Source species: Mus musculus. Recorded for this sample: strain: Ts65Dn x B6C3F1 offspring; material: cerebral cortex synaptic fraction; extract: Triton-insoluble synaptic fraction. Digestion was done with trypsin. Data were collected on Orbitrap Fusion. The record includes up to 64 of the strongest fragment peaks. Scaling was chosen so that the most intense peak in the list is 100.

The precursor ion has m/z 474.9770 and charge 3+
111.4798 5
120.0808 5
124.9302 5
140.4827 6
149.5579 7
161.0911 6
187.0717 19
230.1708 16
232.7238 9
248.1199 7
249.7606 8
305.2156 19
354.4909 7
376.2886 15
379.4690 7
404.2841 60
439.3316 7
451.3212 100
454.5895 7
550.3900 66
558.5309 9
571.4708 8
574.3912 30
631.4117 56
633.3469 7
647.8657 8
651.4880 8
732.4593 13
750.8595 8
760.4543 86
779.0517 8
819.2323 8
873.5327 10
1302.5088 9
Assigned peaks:
ion	m/z
internal GE	187.0717
whole tag	305.2156
a1	376.2886
b1	404.2841
y1	451.3212
y2	550.3900
b3	574.3912
b4	631.4117
a5	732.4593
b5	760.4543
b6	873.5327
Plausible peptides:
- (tmtpro)-VAVGEIVK(tmtpro) (99%)
Mods: a TMTpro tag on the N-terminus and a TMTpro tag on K8
Monoisotopic mass: 1421.9103 Da
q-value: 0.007
Measured neutral mass: 1421.909 Da
Order taken from the database: A2-V3